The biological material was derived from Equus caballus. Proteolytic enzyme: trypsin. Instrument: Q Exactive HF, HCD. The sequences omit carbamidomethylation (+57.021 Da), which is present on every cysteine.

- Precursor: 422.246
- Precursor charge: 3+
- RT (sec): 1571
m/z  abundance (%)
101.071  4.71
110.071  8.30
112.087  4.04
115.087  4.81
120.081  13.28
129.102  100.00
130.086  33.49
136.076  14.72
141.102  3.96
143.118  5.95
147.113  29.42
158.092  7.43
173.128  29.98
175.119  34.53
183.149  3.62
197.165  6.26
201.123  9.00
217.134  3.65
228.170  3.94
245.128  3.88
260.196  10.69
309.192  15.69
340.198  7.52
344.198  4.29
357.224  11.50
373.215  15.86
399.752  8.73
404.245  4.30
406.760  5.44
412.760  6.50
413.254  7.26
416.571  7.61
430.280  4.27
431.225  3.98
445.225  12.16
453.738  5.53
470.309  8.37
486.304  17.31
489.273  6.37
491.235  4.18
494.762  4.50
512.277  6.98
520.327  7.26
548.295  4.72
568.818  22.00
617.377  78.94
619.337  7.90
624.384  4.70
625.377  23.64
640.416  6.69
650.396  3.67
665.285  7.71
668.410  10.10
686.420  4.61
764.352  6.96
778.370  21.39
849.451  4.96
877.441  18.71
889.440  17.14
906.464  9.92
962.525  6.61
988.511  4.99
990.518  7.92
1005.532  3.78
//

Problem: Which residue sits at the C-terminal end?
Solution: K = lysine.

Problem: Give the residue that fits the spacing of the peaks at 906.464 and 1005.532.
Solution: gap=99.068; residue=valine (V); residue mass=99.068

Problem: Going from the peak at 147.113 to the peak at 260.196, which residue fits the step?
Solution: The peaks are 113.083 apart, matching leucine or isoleucine (L/I) with residue mass 113.084.

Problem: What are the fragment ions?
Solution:
ion	m/z
y1-H2O	129.102
y1-NH3	130.086
y1	147.113
y9++	568.818
b7-NH3	889.440
Y immonium	136.076
b7-NH3++	445.225
y2	260.196
b7	906.464
parent-NH3+++	416.571
y8++	512.277
b7++	453.738
b8-NH3	988.511
b8-NH3++	494.762
R-NH3 immonium	112.087
b8	1005.532

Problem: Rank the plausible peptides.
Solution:
1. KIDRYTEVLK | near certain, 99%

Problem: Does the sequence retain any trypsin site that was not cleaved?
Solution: Total missed: 2 (after K1 and R4).

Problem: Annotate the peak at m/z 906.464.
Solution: m/z 906.464 is labelled b7, which refers to the first 7 residues (KIDRYTE), charge 1+.